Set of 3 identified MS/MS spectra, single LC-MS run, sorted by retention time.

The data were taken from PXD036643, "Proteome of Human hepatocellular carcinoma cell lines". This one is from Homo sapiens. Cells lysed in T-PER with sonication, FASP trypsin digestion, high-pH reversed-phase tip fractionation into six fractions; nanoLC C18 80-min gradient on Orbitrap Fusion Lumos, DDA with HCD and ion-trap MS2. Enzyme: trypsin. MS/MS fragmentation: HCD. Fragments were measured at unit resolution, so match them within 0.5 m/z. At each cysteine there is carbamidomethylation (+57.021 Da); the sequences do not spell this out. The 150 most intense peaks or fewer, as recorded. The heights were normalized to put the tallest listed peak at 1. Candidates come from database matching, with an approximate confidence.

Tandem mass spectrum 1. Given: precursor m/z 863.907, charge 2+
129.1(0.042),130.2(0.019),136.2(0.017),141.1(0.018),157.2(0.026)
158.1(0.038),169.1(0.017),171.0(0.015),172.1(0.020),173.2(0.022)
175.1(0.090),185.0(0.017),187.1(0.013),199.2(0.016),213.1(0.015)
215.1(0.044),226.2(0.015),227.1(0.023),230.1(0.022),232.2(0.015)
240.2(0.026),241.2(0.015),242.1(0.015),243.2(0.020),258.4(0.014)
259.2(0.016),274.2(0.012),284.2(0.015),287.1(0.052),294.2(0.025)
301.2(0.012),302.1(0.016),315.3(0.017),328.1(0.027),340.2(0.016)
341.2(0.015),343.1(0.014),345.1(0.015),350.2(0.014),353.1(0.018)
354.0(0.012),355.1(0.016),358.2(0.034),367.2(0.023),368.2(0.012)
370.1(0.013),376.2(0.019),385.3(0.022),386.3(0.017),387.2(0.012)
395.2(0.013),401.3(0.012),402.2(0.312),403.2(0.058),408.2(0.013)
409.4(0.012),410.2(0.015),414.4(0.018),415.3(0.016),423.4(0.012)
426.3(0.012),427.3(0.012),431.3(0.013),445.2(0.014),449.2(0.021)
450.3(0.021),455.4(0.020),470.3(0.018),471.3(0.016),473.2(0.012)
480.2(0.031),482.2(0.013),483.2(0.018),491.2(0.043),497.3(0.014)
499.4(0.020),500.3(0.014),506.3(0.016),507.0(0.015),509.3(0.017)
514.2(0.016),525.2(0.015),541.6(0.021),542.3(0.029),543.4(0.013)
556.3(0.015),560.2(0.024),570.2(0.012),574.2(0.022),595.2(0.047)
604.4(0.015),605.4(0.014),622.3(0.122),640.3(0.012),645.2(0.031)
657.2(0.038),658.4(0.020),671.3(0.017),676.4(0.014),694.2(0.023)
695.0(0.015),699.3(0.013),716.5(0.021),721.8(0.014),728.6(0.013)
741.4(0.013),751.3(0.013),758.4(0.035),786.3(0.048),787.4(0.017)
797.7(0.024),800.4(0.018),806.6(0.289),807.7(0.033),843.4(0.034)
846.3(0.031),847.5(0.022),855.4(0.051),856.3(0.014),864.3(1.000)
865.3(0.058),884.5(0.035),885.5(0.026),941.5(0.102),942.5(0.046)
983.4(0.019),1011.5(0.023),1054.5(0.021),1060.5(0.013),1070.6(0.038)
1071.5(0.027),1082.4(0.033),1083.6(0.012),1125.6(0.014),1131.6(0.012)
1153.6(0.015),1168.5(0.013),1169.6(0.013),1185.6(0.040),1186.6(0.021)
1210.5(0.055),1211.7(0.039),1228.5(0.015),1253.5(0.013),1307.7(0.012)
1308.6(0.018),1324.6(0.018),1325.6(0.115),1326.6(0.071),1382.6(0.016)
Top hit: DGGGVRDEGPAAAGDGLGR
Certainty: 0.99
Backbone bonds with an ion: 15 of 18
Protein: Solute carrier family 12 member 2 (SLC12A2, P55011)
Taxon: Homo sapiens
Residues whose order the peaks leave open: V5-R6, P10-A11
Matched peaks: y4 = 402.2, y18++ = 806.6, b15 = 1325.6, y11 = 941.5, y1 = 175.1, b15 isotope = 1326.6, y4 isotope = 403.2, b14 = 1210.5, b4 = 287.1, b8 = 786.3, y11 isotope = 942.5, y2-NH3 = 215.1, y13 = 1185.6, b14 isotope = 1211.7, y1-NH3 = 158.1, b7 = 657.2, y12 = 1070.6, a8 = 758.4, y10 = 884.5, a5 = 358.2, b9 = 843.4, b12 = 1082.4, y7 = 645.2, b6 = 542.3, y12 isotope = 1071.5, y3-NH3 = 328.1, y1-H2O = 157.2, b11 = 1011.5, b3 = 230.1, y6 = 574.2, y13 isotope = 1186.6, y8 = 716.5, b7 isotope = 658.4, y14-NH3 = 1324.6, b15-NH3 = 1308.6, b16 = 1382.6, b6-NH3 = 525.2, y3 = 345.1, y2 = 232.2, y6-H2O = 556.3, b13 = 1153.6, y8-NH3 = 699.3, y13-NH3 = 1168.5, b6 isotope = 543.4, b7-NH3 = 640.3

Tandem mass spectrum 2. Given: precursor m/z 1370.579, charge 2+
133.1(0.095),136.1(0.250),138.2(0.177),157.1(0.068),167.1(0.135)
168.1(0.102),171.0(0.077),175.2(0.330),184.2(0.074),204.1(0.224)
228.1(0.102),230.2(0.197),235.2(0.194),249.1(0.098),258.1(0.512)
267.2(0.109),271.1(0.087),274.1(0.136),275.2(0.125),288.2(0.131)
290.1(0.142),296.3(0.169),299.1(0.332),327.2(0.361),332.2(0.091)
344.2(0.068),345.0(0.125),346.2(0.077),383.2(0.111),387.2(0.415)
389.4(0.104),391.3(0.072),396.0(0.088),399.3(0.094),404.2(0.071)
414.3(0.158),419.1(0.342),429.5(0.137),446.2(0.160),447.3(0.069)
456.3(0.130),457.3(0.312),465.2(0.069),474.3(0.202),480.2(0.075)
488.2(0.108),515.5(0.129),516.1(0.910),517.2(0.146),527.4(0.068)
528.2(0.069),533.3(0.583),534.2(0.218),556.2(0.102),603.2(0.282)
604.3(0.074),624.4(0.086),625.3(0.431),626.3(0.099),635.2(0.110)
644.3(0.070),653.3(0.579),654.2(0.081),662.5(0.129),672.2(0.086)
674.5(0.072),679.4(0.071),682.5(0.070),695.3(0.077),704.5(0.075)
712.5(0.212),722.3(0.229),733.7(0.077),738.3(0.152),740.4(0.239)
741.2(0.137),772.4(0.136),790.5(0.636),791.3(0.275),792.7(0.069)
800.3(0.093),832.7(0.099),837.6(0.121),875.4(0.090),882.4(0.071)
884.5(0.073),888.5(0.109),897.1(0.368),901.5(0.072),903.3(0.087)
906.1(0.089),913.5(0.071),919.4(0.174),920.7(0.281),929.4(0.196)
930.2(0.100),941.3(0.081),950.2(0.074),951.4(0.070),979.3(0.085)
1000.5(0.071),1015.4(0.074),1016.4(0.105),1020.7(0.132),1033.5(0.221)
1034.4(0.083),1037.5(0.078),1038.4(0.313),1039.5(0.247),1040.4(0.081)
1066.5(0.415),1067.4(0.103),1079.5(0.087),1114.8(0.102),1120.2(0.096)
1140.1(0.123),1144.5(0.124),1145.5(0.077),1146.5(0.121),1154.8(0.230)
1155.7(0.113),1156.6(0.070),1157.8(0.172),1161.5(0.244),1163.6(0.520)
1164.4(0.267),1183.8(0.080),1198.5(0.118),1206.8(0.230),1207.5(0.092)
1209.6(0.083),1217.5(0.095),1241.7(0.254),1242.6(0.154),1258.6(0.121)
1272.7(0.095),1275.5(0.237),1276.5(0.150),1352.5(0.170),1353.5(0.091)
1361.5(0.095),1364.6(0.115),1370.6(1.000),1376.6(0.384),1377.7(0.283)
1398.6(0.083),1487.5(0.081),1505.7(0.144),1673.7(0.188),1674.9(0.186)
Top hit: YYSPCEEHPAETNQNEGAESGTIR as its M+1 isotope
Certainty: 0.99
Backbone bonds with an ion: 17 of 23
Protein: Rho guanine nucleotide exchange factor 35 (ARHGEF35, A5YM69)
Taxon: Homo sapiens
Residues whose order the peaks leave open: P4-E6, P9-A10, T12-N13, G17-A18
Matched peaks: y8 = 790.5, y5 = 533.3, b5-H2O = 653.3, y21++ or b9 = 1163.6, b8 = 1066.5, y13 = 1376.6, b2 = 327.2, a2 = 299.1, y1 = 175.2, y13 isotope = 1377.7, y8 isotope = 791.3, y11 = 1161.5, y10 = 1033.5, y5 isotope = 534.2, b7 = 929.4, y16 = 1673.7, y16 isotope = 1674.9, y9 = 919.4, y4 = 446.2, b3 = 414.3, y14 = 1505.7, a6 = 772.4, y2 = 288.2, y6 = 662.5, y16++ = 837.6, y3 = 389.4, b8 isotope = 1067.4, b7 isotope = 930.2, b6 = 800.3, y17++ = 906.1, y10 isotope = 1034.4, b5-H2O isotope = 654.2, y6-H2O = 644.3, y1-H2O = 157.1

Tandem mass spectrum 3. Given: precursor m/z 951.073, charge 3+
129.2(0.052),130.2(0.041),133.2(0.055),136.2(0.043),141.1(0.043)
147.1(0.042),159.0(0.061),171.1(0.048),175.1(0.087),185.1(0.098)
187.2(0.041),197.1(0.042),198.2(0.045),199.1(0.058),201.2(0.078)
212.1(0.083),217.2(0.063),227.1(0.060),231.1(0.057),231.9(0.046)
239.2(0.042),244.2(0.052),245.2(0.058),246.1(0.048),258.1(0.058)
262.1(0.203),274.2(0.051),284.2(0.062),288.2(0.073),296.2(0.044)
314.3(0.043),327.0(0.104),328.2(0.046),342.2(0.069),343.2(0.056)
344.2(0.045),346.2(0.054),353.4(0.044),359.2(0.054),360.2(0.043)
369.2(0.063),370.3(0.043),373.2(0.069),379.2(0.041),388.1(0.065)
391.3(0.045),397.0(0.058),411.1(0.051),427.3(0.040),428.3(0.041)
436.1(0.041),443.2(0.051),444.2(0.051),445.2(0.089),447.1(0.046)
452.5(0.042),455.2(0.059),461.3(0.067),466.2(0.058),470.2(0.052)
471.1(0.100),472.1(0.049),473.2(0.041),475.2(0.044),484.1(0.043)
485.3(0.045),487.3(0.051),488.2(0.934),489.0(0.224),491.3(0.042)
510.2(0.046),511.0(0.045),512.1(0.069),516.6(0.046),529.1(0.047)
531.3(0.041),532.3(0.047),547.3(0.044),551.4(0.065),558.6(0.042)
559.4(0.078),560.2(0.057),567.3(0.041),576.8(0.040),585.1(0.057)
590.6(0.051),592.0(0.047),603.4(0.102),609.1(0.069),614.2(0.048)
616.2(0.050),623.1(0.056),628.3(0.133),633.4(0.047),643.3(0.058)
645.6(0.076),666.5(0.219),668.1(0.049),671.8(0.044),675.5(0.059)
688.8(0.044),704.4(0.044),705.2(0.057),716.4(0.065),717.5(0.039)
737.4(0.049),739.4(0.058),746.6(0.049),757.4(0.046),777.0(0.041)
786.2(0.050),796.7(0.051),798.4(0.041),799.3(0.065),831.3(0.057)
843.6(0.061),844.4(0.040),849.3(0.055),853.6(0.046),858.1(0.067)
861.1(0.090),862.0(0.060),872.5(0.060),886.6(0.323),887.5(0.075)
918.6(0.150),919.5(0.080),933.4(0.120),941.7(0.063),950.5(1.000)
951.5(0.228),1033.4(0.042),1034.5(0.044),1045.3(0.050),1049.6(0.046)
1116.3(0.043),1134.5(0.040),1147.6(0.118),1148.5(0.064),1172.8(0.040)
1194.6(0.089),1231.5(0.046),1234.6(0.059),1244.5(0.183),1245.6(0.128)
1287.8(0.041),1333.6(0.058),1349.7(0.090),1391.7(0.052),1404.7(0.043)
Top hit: QSCLRPFTEDDAADPNDSDIDPESR as its M+1 isotope
Certainty: 0.98
Backbone bonds with an ion: 13 of 24
Protein: Phospholipid-transporting ATPase ABCA1 (ABCA1, O95477)
Taxon: Homo sapiens
Residues whose order the peaks leave open: Q1-F7, T8-D10, A12-D14, S18-D19
Matched peaks: y4 = 488.2, y4 isotope = 489.0, b11-H2O++ = 666.5, y2 = 262.1, y11 = 1244.5, y8 = 918.6, b5-NH3 = 628.3, y11 isotope = 1245.6, y10 = 1147.6, y5 = 603.4, b4-H2O or y4-NH3 = 471.1, b11 = 1349.7, b7++ = 445.2, y1 = 175.1, y8 isotope = 919.5, y6 = 716.4, y10 isotope = 1148.5, b10 = 1234.6, y3 = 391.3, y9 = 1033.4, y6 isotope = 717.5